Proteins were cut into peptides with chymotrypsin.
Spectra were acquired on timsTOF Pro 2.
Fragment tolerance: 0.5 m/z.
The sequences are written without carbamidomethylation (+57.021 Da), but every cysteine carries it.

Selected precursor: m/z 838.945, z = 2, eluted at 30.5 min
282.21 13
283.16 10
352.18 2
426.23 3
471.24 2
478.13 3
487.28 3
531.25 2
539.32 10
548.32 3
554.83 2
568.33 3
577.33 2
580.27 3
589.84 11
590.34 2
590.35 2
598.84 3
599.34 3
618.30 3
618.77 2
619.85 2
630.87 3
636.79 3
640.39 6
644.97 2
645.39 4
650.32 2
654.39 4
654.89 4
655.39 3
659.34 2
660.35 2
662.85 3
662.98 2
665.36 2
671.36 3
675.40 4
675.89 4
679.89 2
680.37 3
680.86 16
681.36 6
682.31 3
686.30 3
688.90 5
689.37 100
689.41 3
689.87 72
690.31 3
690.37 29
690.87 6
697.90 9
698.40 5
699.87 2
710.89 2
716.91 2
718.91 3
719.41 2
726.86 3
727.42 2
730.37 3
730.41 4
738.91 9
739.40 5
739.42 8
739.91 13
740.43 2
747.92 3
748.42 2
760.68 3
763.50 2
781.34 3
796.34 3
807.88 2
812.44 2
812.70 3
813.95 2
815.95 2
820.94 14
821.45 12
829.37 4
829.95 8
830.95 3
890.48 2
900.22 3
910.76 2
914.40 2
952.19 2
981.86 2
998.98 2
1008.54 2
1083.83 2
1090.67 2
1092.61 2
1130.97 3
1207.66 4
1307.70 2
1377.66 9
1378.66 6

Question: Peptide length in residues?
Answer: A total of 15 residues.

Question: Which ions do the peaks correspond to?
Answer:
ion	m/z
b3-H2O	282.21
y3-H2O	352.18
y4	471.24
y6	686.30
y12++	689.37
b13++	697.90
y13++	738.91
b7	763.50
y8	914.40
b10	1092.61
b12	1307.70
y12	1377.66
y12 isotope	1378.66

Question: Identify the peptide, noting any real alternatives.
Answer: VTVPPLRLDTNTSTY
Probability correct: 99%

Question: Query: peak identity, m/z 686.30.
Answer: m/z 686.30 corresponds to y6, i.e. the last 6 residues (TNTSTY), charge 1+.